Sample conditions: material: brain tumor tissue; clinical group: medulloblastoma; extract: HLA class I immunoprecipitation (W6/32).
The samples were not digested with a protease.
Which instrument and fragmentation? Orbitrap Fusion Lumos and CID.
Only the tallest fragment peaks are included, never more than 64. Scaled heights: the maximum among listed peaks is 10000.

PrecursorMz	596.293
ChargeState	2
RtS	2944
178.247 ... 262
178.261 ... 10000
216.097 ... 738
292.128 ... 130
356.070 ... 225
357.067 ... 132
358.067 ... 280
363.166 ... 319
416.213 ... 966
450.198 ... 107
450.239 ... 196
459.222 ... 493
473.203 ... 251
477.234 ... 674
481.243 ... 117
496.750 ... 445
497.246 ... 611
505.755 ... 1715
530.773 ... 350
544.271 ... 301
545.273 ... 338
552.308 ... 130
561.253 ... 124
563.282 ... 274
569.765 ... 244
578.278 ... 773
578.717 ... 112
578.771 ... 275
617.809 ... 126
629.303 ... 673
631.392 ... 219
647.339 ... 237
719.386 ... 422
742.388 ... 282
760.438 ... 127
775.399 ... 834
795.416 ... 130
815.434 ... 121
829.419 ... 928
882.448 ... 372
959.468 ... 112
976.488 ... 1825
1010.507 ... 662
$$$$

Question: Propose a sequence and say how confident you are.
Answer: SQFSIRYQY (prob. 99%)

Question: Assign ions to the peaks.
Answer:
b2: 216.097
y2-H2O: 292.128
b3: 363.166
b4: 450.198
y3: 473.203
b8-H2O(2+): 496.750
b8-NH3(2+): 497.246
b8(2+): 505.755
b5-H2O: 545.273
b5: 563.282
y4: 629.303
b6: 719.386
y5: 742.388
y6: 829.419
b7: 882.448
y7-NH3: 959.468
y7: 976.488
b8: 1010.507
Looks chimeric with: FVELGTQPATQ [z=2] - y4 416.213, y5 544.271, b6 647.339, b7 775.399